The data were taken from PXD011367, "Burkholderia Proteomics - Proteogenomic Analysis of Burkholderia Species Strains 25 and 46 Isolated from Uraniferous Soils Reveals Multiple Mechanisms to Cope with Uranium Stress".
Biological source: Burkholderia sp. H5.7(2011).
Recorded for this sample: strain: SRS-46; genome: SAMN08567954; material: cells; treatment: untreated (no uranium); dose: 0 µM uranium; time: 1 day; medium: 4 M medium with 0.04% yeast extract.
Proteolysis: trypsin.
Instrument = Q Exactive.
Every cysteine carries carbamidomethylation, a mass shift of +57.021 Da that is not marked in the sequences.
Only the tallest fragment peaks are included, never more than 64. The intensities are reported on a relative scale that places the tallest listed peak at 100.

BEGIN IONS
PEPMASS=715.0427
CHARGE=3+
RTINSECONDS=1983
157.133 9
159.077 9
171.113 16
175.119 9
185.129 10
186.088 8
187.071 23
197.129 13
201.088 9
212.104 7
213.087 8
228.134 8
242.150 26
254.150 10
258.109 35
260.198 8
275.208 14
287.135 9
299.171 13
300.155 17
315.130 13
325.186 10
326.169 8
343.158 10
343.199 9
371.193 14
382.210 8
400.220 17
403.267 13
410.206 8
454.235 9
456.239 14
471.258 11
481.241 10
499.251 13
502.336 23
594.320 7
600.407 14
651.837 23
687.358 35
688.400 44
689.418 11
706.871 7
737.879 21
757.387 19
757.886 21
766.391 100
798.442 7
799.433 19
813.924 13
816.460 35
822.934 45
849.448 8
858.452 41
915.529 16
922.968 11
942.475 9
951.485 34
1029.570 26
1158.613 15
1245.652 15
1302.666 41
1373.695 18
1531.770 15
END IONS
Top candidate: GALGEALGTAGSENVQGEVQKK, confident, 99%
Monoisotopic mass: 2142.0917 Da
Precursor mass error: +6.8 ppm
Bonds covered: 17 of 21
Measured neutral mass: 2142.106 Da
Peaks accounted for: 157.133 is int AL-CO, 159.077 is int GT, 171.113 is int LG, 185.129 is int AL, 186.088 is int QG, 187.071 is int GE, 201.088 is int EA, 228.134 is int VQ, 242.150 is b(3), 258.109 is int GEA, 275.208 is y(2), 287.135 is int GTAG, 299.171 is b(4), 300.155 is int LGE, 315.130 is int QGE, 343.199 is int ALGT, 371.193 is int ALGE, 400.220 is y(7)-NH3++, 403.267 is y(3), 410.206 is b(5)-H2O, 471.258 is a(6), 481.241 is b(6)-H2O, 499.251 is b(6), 502.336 is y(4), 594.320 is b(7)-H2O, 651.837 is y(12)++, 687.358 is y(13)++, 688.400 is y(6), 737.879 is y(14)++, 757.387 is y(15)-H2O++, 757.886 is y(15)-H2O++ 13C, 766.391 is y(15)++, 798.442 is y(7)-H2O, 799.433 is y(7)-NH3, 813.924 is y(16)-H2O++, 816.460 is y(7), 822.934 is y(16)++, 849.448 is y(17)-H2O++, 858.452 is y(17)++, 915.529 is y(8), 922.968 is y(18)++, 942.475 is y(19)-H2O++, 951.485 is y(19)++, 1029.570 is y(9), 1158.613 is y(10), 1245.652 is y(11), 1302.666 is y(12), 1373.695 is y(13), 1531.770 is y(15)